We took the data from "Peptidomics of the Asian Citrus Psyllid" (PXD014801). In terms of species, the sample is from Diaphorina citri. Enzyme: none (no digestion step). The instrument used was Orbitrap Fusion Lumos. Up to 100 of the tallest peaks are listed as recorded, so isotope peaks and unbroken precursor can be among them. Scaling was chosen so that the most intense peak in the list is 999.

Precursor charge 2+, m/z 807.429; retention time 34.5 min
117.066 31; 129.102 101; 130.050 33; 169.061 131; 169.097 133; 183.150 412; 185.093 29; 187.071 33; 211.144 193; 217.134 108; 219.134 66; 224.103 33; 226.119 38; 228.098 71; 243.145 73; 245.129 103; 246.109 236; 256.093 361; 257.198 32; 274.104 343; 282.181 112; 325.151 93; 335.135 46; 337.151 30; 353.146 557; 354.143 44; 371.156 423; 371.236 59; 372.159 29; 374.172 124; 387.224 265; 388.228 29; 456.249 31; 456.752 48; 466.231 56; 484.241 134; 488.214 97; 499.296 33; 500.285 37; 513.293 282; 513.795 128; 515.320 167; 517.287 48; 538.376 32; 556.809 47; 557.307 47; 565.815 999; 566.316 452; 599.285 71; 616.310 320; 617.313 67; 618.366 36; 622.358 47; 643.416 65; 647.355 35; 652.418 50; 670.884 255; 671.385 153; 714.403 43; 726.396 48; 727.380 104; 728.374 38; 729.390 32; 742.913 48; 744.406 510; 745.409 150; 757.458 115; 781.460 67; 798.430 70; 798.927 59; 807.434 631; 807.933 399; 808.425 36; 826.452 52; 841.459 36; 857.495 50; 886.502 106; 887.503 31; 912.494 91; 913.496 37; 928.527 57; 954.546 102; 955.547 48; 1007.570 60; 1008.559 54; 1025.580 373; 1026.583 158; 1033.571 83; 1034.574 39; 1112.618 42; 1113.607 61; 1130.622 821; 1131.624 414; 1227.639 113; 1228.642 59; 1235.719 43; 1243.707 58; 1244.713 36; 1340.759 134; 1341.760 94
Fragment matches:
b1	130.050
b2-H2O	169.061
internal-PA	169.097
internal-PL-CO	183.150
internal-SP	185.093
b2	187.071
internal-PL	211.144
internal-PF-CO	217.134
y2	219.134
internal-NK	243.145
internal-PF	245.129
a3	246.109
b3-H2O	256.093
internal-KK	257.198
b3	274.104
internal-PAL	282.181
b4-H2O	353.146
b4	371.156
b4 13C	372.159
internal-PFE	374.172
y4	387.224
y4 13C	388.228
a5	456.249
b5-H2O	466.231
b5	484.241
internal-PFEN	488.214
internal-ENKK	500.285
y5	515.320
y9^2	517.287
y10-H2O^2	556.809
y10-NH3^2	557.307
y10^2	565.815
y10^2 13C	566.316
internal-PFENK	616.310
internal-PFENK 13C	617.313
y11^2	622.358
y6	643.416
y12^2	670.884
y12^2 13C	671.385
y13^2	714.403
y14^2	742.913
internal-PFENKK	744.406
internal-PFENKK 13C	745.409
y7	757.458
prec-H2O^2	798.430
prec-H2O^2 13C	798.927
prec^2	807.434
prec^2 13C	807.933
y8	886.502
y8 13C	887.503
y9	1033.571
y9 13C	1034.574
y10-H2O	1112.618
y10	1130.622
y10 13C	1131.624
b11	1227.639
b11 13C	1228.642
y11	1243.707
y11 13C	1244.713
y12	1340.759
y12 13C	1341.760
Best candidate: [Acetyl]-SGSPLPFENKKPALS (0.99)
Theoretical neutral mass: 1612.8461 Da
Matched intensity: 80%
Bond coverage: 12 of 14
Residues the ladder does not order: P12-A13, L14-S15